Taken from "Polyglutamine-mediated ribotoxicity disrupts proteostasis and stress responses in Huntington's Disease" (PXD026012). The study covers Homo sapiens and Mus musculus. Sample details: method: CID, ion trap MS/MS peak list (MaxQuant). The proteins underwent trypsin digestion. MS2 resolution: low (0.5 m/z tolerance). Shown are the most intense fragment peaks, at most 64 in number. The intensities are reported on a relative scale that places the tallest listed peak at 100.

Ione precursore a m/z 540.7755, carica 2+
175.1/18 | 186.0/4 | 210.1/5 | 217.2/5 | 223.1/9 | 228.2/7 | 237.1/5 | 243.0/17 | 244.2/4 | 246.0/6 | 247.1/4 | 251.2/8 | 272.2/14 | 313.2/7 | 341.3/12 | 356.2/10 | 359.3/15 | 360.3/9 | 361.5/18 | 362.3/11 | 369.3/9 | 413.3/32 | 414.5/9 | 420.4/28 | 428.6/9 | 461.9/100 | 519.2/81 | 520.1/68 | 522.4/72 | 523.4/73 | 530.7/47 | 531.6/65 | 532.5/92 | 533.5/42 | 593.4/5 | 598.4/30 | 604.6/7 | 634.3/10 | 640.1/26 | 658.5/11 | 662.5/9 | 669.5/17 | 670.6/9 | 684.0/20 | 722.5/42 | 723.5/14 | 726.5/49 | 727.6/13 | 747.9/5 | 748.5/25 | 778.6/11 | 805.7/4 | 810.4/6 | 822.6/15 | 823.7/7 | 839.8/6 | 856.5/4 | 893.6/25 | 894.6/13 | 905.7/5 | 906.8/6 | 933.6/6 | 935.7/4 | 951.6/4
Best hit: [+43.0058]-DSLYAQGKR
Probability correct: 0.80
Runners-up: none in contention
Precursor neutral mass: 1079.536 Da
Assigned peaks: {"461.9": "y8(2+)", "522.4": "b4", "531.6": "p-H2O(2+)", "722.5": "y6", "175.1": "y1", "359.3": "b3", "723.5": "y6 M+1", "341.3": "b3-H2O", "778.6": "b7", "228.2": "b2-H2O", "593.4": "b5", "905.7": "y8-NH3"}